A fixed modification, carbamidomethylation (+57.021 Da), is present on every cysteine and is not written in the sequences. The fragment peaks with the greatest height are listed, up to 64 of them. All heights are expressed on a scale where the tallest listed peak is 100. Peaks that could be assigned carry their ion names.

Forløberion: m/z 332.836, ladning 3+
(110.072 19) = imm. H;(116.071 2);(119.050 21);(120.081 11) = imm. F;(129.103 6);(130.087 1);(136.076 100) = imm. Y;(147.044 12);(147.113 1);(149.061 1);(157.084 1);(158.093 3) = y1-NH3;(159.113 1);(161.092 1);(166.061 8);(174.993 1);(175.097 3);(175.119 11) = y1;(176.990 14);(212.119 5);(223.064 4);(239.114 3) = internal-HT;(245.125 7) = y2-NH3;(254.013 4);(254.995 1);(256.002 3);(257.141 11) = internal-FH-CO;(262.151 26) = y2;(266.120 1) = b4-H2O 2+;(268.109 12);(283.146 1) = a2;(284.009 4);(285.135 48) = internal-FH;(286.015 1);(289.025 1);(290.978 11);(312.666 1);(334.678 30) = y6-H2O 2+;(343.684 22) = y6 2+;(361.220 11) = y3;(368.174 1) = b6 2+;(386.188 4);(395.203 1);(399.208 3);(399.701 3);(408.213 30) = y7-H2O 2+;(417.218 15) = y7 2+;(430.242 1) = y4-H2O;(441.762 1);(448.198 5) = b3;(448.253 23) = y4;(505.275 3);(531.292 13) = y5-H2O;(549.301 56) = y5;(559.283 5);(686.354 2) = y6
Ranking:
#1 YFHTSVSR (almost certain)
Modified residues: none
Molecular formula: C45H65N13O13
Calculated monoisotopic mass: 995.4825 Da
Intensity explained: 76%
Protein match: HLA class I histocompatibility antigen, alpha chain E (HLA-E, P13747)
Species: Homo sapiens
Precursor neutral mass: 995.486 Da
Order not fixed by the main ion series: none

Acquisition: The sample under study is from Homo sapiens. The sample was digested using trypsin. Fragmentation type: HCD.